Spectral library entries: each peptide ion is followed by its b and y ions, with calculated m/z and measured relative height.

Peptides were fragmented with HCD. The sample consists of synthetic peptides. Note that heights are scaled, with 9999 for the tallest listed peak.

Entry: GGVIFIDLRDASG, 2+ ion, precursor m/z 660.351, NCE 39
[115.050,128] "b2"
[163.071,599] "y2"
[214.119,5883] "b3"
[234.108,28] "y3"
[327.203,937] "b4"
[349.135,59] "y4"
[474.271,333] "b5"
[505.237,876] "y5"
[618.321,9999] "y6"
[733.348,3178] "y7"
[846.432,2741] "y8"
[971.567,50] "b9"
[993.500,5014] "y9"
[1086.594,190] "b10"
[1106.584,866] "y10"
[1157.631,49] "b11"

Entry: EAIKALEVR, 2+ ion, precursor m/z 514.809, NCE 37
[175.119,1784] "y1"
[201.087,2634] "b2"
[274.187,3850] "y2"
[314.171,680] "b3"
[358.227,1611] "y6²⁺"
[403.230,732] "y3"
[414.769,309] "y7²⁺"
[442.266,330] "b4"
[450.287,255] "y8²⁺"
[513.303,224] "b5"
[516.314,2634] "y4"
[587.351,9999] "y5"
[626.387,115] "b6"
[715.446,7099] "y6"
[755.430,68] "b7"
[828.530,1495] "y7"
[899.567,169] "y8"

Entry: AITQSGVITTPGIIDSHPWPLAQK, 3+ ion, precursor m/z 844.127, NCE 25
[147.113,292] "y1"
[185.128,2829] "b2"
[275.171,410] "y2"
[286.176,1452] "b3"
[346.208,586] "y3"
[414.235,915] "b4"
[420.242,86] "y7²⁺"
[488.772,85] "y8²⁺"
[501.267,2036] "b5"
[532.288,367] "y9²⁺"
[556.345,1481] "y5"
[558.288,888] "b6"
[589.801,69] "y10²⁺"
[646.343,296] "y11²⁺"
[657.357,2293] "b7"
[702.885,61] "y12²⁺"
[731.396,400] "y13²⁺"
[770.441,1025] "b8"
[779.922,8324] "y14²⁺"
[830.446,3979] "y15²⁺"
[839.477,2049] "y7"
[846.452,113] "b17²⁺"
[871.488,353] "b9"
[880.970,8153] "y16²⁺"
[937.512,9999] "y17²⁺"
[972.536,190] "b10"
[976.536,263] "y8"
[987.046,1991] "y18²⁺"
[1015.557,4553] "y19²⁺"
[1036.544,117] "b20²⁺"
[1059.073,5546] "y20²⁺"
[1063.568,695] "y9"
[1123.102,640] "y21²⁺"
[1173.626,808] "y22²⁺"
[1178.595,490] "y10"
[1291.679,535] "y11"
[1461.785,150] "y13"
[1558.838,1470] "y14"
[1659.885,197] "y15"
[1760.933,147] "y16"

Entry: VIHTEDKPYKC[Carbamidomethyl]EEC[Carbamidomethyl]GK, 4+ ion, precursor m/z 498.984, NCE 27
[147.113,291] "y1"
[204.134,82] "y2"
[213.160,738] "b2"
[350.219,590] "b3"
[364.165,201] "y3"
[390.835,1166] "y9³⁺"
[391.644,236] "y6²⁺"
[404.552,114] "b10³⁺"
[412.219,213] "b7²⁺"
[433.534,382] "y10³⁺"
[451.266,139] "b4"
[455.691,180] "y7²⁺"
[460.745,96] "b8²⁺"
[471.876,658] "y11³⁺"
[493.208,257] "y4"
[537.223,365] "y8²⁺"
[548.573,906] "y13³⁺"
[580.309,225] "b5"
[585.750,3813] "y9²⁺"
[594.259,9999] "y14³⁺"
[616.275,129] "b15³⁺"
[622.250,146] "y5"
[631.954,1539] "y15³⁺"
[649.797,488] "y10²⁺"
[695.336,536] "b6"
[707.310,217] "y11²⁺"
[771.832,235] "y12²⁺"
[782.281,439] "y6"
[822.356,788] "y13²⁺"
[823.431,180] "b7"
[910.376,200] "y7"

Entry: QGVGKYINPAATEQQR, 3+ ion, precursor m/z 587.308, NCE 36
[175.119,1081] "y1"
[186.087,439] "b2"
[285.156,442] "b3"
[303.178,484] "y2"
[431.236,1341] "y3"
[450.730,1069] "y8²⁺"
[479.261,89] "b9²⁺"
[560.279,1543] "y4"
[633.336,213] "b6"
[661.326,4228] "y5"
[732.363,9999] "y6"
[746.420,389] "b7"
[803.401,3015] "y7"
[816.429,78] "y15²⁺"
[860.462,389] "b8"
[900.453,5004] "y8"
[1014.496,941] "y9"
[1127.580,257] "y10"
[1290.644,112] "y11"

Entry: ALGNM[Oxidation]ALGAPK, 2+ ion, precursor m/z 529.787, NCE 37
[147.113,1442] "y1"
[185.128,3513] "b2"
[242.150,1105] "b3"
[244.166,9999] "y2"
[315.203,1653] "y3"
[352.194,205] "y7²⁺"
[372.224,5185] "y4"
[409.215,271] "y8²⁺"
[485.308,3205] "y5"
[494.268,225] "y10²⁺"
[503.228,588] "b5"
[556.345,3437] "y6"
[703.381,1481] "y7"
[817.424,618] "y8"
[874.445,5180] "y9"